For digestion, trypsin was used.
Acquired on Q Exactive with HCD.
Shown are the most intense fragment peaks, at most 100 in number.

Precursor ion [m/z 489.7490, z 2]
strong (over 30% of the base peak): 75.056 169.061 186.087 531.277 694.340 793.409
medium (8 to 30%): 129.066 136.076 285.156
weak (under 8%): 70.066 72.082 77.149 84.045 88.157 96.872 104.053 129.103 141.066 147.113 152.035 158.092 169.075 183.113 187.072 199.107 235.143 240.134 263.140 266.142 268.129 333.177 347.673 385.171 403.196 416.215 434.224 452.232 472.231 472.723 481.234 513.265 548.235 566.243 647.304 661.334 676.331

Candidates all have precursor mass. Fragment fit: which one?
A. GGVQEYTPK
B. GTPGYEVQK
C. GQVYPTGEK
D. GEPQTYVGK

Option C. b and y ion matches: 1 for A, 1 for B, 10 for C and 2 for D.

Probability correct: 0.99
Identified fragments: 70.07 (Imm-P); 72.08 (Imm-V); 84.05 (Imm-E-H2O); 129.10 (y1-H2O); 136.08 (Imm-Y); 147.11 (y1); 158.09 (a2); 169.06 (b2-NH3); 186.09 (b2); 187.07 (int GE); 199.11 (int PT); 235.14 (int VY-CO); 263.14 (int VY); 266.14 (y5(2+)); 268.13 (b3-NH3); 285.16 (b3); 333.18 (y3); 347.67 (y6(2+)); 385.17 (int PTGE); 416.22 (y4-H2O); 434.22 (y4); 452.23 (y8-H2O(2+)); 481.23 (prec-NH3(2+)); 513.27 (y5-H2O); 531.28 (y5); 676.33 (y6-H2O); 694.34 (y6); 793.41 (y7)